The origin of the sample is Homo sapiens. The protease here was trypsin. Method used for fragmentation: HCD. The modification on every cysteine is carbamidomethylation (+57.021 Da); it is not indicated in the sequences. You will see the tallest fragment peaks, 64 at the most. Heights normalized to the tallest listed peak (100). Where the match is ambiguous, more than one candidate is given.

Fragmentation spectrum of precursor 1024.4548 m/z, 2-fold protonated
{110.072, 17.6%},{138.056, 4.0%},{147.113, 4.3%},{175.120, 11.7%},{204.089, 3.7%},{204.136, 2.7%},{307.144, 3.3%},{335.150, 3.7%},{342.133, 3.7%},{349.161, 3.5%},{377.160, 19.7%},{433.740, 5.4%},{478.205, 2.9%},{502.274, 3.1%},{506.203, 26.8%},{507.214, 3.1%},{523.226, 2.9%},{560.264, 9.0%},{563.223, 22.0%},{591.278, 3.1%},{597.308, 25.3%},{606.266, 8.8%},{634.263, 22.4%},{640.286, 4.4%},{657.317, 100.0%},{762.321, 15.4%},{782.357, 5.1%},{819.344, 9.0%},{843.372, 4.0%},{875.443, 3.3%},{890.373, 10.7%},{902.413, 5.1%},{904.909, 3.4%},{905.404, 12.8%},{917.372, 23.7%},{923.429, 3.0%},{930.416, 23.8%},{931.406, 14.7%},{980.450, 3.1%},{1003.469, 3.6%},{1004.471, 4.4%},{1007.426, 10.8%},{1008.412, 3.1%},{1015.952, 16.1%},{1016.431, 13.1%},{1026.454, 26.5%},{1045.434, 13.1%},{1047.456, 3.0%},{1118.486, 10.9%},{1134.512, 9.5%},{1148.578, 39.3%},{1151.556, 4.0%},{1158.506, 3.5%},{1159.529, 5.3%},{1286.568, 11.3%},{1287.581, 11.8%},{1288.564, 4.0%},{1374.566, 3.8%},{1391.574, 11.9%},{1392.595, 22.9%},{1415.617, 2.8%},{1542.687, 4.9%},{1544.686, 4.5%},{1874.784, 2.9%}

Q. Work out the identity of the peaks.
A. 110.072 imm. H, 175.120 y1, 335.150 y2, 349.161 a3, 377.160 b3, 478.205 a4, 506.203 b4, 523.226 y9^2, 560.264 y4, 563.223 b5, 606.266 a6, 634.263 b6, 640.286 y5-17, 657.317 y5, 762.321 b7, 819.344 b8, 843.372 y7, 890.373 b9, 904.909 y17^2, 930.416 y8, 1003.469 b10, 1004.471 b10 13C, 1015.952 parent-17^2, 1045.434 y9, 1118.486 b11, 1286.568 y12, 1287.581 y12 13C, 1374.566 b14-17, 1391.574 b14, 1542.687 y15

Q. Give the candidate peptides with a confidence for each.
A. (pyro)-QQHEGAQGALDSGEPPQCR (confident, 99%)

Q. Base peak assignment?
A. Peak m/z 657.317 -> y5: the last 5 residues (PPQCR), charge 1+.

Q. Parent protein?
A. Lymphocyte-specific protein 1 (LSP1, P33241), residues 92 to 110.

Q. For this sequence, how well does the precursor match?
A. The calculated value is m/z 1024.4480, and the resulting error is +6.7 ppm.

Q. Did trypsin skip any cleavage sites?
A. The peptide contains none.